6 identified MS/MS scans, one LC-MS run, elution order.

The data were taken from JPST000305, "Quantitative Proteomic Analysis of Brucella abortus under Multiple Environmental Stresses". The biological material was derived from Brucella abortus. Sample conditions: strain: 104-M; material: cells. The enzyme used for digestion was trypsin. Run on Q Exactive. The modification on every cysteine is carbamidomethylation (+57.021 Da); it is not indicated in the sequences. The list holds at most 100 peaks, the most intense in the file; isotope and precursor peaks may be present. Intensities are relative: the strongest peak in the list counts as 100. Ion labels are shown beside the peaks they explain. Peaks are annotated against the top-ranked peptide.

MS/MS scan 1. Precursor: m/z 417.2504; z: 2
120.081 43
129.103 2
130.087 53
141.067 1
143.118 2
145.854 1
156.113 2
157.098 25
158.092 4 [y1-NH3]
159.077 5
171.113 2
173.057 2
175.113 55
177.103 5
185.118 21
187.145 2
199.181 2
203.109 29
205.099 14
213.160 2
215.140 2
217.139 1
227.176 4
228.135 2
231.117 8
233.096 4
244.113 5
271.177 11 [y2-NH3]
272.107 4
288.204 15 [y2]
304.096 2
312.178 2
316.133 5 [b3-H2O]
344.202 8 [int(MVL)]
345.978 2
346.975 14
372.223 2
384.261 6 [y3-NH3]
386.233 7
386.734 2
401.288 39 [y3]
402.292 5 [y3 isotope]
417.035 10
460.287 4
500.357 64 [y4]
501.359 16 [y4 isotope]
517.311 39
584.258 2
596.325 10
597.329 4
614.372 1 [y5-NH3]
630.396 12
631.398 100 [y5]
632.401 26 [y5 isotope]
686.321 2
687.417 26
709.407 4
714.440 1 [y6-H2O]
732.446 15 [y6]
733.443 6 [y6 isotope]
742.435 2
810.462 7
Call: TTMVLLR, 99%
Mods: none
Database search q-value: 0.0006
Species: Brucella abortus
Neutral mass: 832.486 Da
Order not shown by the fragments: L6-R7
Likely co-fragmented peptide: FGLGATIR [z=2] - b2 205.099, y4 460.287, y5 517.311, y6 630.396, y7 687.417

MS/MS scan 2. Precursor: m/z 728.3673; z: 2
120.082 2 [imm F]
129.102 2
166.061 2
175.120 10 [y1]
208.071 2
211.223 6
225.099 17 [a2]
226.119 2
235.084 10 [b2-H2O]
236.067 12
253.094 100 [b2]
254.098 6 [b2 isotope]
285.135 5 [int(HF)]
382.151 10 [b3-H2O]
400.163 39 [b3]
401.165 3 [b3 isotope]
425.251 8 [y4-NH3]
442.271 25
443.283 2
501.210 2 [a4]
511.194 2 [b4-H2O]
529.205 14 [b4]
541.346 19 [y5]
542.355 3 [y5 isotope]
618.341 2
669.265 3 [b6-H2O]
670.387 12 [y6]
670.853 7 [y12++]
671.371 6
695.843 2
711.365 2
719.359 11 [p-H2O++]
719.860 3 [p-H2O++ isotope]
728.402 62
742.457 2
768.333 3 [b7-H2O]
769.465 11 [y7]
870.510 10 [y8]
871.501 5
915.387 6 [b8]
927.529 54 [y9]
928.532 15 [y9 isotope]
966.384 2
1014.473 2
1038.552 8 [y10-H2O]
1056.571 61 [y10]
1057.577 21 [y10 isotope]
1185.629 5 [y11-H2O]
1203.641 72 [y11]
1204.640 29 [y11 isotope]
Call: DHFEGTVEVPGLR, 99%
Mods: none
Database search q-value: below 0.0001
Species: Brucella abortus
Neutral mass: 1454.720 Da
Order not shown by the fragments: V9-L12

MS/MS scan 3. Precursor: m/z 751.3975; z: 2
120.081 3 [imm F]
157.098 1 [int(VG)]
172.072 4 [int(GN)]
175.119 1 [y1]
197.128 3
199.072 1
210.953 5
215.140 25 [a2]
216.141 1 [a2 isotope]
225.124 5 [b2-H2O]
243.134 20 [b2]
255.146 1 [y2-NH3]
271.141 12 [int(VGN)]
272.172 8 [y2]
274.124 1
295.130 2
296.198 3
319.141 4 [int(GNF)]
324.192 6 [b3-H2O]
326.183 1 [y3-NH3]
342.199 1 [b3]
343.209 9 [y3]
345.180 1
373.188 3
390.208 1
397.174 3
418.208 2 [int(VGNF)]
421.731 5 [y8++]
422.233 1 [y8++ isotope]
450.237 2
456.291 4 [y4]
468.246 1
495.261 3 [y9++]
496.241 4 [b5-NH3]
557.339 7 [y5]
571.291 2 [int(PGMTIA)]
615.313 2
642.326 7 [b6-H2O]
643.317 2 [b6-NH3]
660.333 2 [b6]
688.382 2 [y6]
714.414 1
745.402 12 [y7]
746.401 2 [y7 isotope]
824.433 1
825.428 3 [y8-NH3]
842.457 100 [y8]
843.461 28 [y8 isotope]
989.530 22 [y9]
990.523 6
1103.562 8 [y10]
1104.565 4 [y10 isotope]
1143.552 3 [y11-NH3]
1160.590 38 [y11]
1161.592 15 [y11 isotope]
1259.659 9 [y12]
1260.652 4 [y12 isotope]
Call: ELVGNFPGMTIAPR, 99%
Mods: none
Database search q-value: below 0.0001
Species: Brucella abortus
Neutral mass: 1500.780 Da
Order not shown by the fragments: E1-L2

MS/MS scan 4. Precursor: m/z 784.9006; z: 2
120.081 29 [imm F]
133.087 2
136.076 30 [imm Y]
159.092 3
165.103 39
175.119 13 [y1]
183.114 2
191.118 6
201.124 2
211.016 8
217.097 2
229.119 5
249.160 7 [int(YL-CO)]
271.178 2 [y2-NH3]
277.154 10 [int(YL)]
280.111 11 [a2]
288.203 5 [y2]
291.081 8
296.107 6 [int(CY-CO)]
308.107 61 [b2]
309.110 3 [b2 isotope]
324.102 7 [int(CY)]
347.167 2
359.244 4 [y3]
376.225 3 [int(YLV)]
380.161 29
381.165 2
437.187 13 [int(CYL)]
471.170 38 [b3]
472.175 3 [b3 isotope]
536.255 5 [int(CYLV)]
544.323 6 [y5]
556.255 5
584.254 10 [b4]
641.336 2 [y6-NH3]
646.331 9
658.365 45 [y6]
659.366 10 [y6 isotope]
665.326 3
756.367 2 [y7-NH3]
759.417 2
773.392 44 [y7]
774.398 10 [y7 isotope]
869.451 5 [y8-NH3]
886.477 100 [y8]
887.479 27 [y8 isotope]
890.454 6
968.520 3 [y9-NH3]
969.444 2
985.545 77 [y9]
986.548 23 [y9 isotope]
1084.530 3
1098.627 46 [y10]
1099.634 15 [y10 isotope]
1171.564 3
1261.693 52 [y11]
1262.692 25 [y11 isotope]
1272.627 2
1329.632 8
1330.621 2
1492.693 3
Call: FCYLVLDNGQALR, 99%
Mods: only the fixed ones
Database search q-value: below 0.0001
Species: Brucella abortus
Neutral mass: 1567.787 Da
Order not shown by the fragments: F1-C2, G9-Q10
Likely co-fragmented peptide: IDSTSGDWYGTSGHMIWIGDR [z=3] - b2 229.119, y3 347.167, y5 646.331, y6 759.417, y7 890.454, y10 1171.564, y11 1272.627, y12 1329.632

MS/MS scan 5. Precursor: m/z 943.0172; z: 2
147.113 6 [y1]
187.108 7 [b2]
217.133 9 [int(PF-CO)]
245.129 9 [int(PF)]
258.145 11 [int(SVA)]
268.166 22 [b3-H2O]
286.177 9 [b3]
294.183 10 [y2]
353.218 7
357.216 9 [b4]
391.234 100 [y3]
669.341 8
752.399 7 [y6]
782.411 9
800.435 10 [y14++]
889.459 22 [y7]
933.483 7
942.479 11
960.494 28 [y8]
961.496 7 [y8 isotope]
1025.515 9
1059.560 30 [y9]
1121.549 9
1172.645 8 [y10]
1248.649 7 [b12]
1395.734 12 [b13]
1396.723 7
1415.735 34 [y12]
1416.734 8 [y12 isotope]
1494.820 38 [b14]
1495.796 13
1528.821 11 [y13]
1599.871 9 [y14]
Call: VSVALNELVAHDFVPFK, 99%
Mods: none
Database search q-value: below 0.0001
Species: Brucella abortus
Neutral mass: 1884.020 Da
Order not shown by the fragments: V1-S2, N6-E7

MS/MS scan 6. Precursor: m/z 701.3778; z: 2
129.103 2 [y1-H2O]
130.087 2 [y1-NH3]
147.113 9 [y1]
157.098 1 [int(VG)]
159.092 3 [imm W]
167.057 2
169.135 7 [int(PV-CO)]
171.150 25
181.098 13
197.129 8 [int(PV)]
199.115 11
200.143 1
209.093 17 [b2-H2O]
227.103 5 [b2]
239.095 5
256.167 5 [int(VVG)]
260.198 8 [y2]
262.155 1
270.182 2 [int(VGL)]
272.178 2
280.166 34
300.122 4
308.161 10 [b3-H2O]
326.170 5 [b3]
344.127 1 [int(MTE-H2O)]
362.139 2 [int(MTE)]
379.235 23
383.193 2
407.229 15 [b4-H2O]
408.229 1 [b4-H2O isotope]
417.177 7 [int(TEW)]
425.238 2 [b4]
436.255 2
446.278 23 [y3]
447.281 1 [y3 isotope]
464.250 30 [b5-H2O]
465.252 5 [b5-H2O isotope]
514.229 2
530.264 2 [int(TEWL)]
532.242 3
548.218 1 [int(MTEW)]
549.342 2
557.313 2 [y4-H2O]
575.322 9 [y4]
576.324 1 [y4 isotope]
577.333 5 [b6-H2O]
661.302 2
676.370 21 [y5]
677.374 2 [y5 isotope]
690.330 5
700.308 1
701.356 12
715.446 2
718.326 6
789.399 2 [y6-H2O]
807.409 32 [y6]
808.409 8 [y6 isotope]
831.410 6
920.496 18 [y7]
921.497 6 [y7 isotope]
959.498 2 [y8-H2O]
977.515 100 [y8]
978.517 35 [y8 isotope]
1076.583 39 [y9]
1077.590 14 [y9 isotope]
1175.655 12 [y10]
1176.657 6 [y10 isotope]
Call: EPVVGLMTEWLK, 99%
Mods: none
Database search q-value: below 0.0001
Species: Brucella abortus
Neutral mass: 1400.741 Da
Order not shown by the fragments: E1-P2